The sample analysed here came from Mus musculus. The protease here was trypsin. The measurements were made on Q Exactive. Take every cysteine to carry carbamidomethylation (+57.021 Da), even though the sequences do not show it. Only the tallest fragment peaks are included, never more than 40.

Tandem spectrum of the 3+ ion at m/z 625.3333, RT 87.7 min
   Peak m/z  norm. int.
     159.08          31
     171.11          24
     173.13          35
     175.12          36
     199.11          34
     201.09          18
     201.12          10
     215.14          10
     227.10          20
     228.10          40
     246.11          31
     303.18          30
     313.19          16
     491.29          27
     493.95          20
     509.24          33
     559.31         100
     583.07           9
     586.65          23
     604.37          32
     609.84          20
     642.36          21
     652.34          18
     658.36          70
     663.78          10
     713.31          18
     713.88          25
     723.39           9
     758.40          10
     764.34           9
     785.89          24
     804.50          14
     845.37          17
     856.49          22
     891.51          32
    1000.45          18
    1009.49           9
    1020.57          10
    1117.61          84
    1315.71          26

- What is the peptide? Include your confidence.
  TGSIAEPTPESSILSTRK, confident

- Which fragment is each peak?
  - y4, 491.29
- y5, 604.37
- y7, 804.50
- y8, 891.51
- y9, 1020.57
- y10, 1117.61
- y10 2+, 559.31
- y11 2+, 609.84
- y12, 1315.71
- y12 2+, 658.36
- y14 2+, 758.40
- b2, 159.08
- b3, 246.11
- y13-H2O 2+, 713.88
- b3-H2O, 228.10
- int PT-CO, 171.11
- int SI-CO, 173.13
- int PT, 199.11
- int AE, 201.09
- int SI, 201.12
- int EP, 227.10

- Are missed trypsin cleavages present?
  1 (after R17).

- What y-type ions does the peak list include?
  y4, y5, y7, y8, y9, y10, y11, y12 and y14.

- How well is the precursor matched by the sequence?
  Computed m/z 625.3337, giving -0.6 ppm error.

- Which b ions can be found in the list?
  b2 and b3.